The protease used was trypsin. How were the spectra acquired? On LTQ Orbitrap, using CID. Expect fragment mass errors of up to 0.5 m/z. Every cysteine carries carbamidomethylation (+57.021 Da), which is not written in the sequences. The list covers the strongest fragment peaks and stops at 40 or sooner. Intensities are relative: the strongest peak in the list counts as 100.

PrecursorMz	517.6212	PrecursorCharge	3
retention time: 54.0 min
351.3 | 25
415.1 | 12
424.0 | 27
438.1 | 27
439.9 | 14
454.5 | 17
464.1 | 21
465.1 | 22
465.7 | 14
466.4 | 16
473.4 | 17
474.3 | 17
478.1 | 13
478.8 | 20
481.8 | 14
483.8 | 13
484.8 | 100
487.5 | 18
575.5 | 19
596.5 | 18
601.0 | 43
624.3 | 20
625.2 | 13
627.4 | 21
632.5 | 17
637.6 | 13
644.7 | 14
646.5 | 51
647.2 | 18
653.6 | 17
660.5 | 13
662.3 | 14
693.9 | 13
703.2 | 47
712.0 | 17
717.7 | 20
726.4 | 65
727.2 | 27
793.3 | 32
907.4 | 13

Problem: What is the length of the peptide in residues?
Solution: A total of 15 residues.

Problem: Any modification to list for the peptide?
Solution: No, none.

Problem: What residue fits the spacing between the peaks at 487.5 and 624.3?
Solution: Subtraction gives 136.8, which matches the residue mass of histidine (H) (137.1).

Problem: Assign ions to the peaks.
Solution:
| m/z | ion |
|---|---|
| 487.5 | y5 |
| 624.3 | y6 |
| 601.0 | y11++ |
| 726.4 | y14++ |
| 484.8 | y14+++ |
| 351.3 | b4 |
| 627.4 | b6 |
| 646.5 | b13++ |
| 703.2 | b14++ |
| 637.6 | b13-H2O++ |

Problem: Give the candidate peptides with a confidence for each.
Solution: VGGHYLKGDHAGVLK
How sure: 99%
Not ruled out: none found

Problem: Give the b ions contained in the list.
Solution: b4, b6, b13 and b14.

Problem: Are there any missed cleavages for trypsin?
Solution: Yes: after K7 (1 in all).

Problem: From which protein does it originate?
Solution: Fascin (FSCN1, Q3MHK9), residues 465 to 479.